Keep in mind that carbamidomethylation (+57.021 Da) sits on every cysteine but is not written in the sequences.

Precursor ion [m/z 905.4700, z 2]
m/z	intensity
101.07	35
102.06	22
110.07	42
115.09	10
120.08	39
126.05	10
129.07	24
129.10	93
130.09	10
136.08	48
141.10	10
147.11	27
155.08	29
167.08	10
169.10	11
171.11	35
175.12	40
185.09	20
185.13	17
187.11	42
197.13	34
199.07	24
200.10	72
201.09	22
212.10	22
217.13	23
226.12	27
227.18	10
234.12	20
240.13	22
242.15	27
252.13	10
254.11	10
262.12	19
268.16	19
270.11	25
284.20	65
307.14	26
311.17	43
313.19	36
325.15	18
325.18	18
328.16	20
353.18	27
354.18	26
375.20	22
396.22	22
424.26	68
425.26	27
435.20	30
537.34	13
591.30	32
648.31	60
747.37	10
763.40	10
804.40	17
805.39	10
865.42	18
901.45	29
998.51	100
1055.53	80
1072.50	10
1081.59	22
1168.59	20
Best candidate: GAAQLAELGPPGVGGVGACK at M+1 (prob. 90%)
Molecular formula: C77H129N23O25S
Matched intensity: 43%
Bonds covered: 13 of 19
Order not fixed by the main ion series: G1-A2, L5-L8, G15-V16, G17-A18
Marked peaks:
147.11 y1+
307.14 y2+
435.20 y4+
591.30 y6+
648.31 y7+
747.37 y8+
804.40 y9+
901.45 y10+
998.51 y11+
1055.53 y12+
129.07 b2+
200.10 b3+
328.16 b4+
129.10 y1-H2O+
130.09 y1-NH3+
101.07 a2+
252.13 int(GPP)
268.16 int(LGP)
311.17 int(PGVG)
313.19 int(AQL)
102.06 Imm-E

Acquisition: The specimen is from Homo sapiens. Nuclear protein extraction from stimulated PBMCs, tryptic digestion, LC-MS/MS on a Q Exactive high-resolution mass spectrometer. Sample details: material: peripheral blood mononuclear cells; treatment: inflammatory stimulation; extract: nuclear proteins; method: Q Exactive LC-MS/MS. Peptides were generated by digestion with trypsin. Fragmentation by HCD.